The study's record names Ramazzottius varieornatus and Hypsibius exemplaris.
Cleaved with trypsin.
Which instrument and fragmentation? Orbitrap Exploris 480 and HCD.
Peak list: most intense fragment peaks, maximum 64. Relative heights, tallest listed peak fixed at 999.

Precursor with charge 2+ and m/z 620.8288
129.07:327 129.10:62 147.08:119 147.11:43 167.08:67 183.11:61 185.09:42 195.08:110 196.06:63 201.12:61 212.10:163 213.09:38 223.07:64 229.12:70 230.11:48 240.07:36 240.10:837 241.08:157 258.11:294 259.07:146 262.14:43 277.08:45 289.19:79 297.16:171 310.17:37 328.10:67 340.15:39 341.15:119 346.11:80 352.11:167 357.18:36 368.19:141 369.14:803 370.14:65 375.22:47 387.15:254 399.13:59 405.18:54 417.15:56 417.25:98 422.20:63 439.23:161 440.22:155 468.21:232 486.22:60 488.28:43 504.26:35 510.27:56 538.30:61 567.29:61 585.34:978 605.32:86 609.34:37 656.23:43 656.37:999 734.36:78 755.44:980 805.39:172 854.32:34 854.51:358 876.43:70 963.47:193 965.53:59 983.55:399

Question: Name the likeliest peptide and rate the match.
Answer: {"EQEVVAPAQAAK": 0.99}

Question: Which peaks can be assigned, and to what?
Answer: y1 147.11, y3 289.19, y4 417.25, y5 488.28, y6 585.34, y7 656.37, y8 755.44, y9 854.51, y10 983.55, b2 258.11, b3 387.15, b4 486.22, y1-H2O 129.10, y2-NH3 201.12, y10-H2O 965.53, b2-H2O 240.10, b2-NH3 241.08, b3-H2O 369.14, b4-H2O 468.21, a2 230.11, EV internal 229.12, PAQ internal 297.16, QEV internal 357.18, APAQ internal 368.19, PAQAA internal 439.23
Probably co-isolated: EM[+15.9949]SAAETELDK (2+), giving y2 262.14, b2 277.08, y3 375.22, y5 605.32, y6 734.36, y7 805.39, y8 876.43, y9 963.47